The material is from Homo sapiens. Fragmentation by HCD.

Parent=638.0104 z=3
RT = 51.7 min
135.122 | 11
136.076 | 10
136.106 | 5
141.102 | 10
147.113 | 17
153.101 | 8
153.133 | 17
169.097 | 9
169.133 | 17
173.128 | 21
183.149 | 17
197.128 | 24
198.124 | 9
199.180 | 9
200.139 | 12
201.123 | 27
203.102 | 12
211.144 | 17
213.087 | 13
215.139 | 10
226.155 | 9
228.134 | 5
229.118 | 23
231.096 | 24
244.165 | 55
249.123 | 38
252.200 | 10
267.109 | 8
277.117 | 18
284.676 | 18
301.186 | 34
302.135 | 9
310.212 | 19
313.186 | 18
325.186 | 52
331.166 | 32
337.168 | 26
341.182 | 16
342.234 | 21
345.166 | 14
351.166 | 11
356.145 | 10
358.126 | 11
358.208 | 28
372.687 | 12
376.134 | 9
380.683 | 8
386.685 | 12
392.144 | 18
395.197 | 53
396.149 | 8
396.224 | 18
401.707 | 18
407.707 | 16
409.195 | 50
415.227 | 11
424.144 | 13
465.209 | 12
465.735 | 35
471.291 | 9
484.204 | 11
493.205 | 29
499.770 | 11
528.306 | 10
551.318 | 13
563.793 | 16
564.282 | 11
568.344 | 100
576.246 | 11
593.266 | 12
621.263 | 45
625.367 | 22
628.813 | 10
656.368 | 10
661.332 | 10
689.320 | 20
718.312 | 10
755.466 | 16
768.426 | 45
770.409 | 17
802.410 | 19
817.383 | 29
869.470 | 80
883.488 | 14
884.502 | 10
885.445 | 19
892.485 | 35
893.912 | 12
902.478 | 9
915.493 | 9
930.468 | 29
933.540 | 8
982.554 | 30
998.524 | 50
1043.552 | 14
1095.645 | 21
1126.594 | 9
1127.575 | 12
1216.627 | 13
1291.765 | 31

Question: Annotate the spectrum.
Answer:
m/z 147.113: y1
m/z 226.155: y2-H2O
m/z 244.165: y2
m/z 284.676: y5++
m/z 302.135: TEA internal
m/z 325.186: PLN internal
m/z 341.182: y3-NH3
m/z 356.145: PEE internal
m/z 358.208: y3
m/z 396.149: EEH internal
m/z 396.224: APLN internal
m/z 409.195: b7++
m/z 465.735: b8++
m/z 471.291: y4
m/z 493.205: PEEH internal
m/z 551.318: y5-NH3
m/z 563.793: b10-H2O++
m/z 568.344: y5
m/z 768.426: y7
m/z 817.383: b7
m/z 869.470: y8
m/z 902.478: a8
m/z 930.468: b8
m/z 982.554: y9
m/z 1043.552: b9
m/z 1095.645: y10
m/z 1126.594: b10-H2O

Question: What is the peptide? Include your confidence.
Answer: (carb)-APEEHPILLTEAPLNPK
Match confidence: confident

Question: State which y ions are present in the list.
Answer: y1, y2, y3, y4, y5, y7, y8, y9 and y10.

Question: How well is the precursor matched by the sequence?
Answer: Referenced to the computed m/z of 638.0107, the error is -0.4 ppm.

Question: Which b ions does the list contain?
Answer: b7, b8 and b9.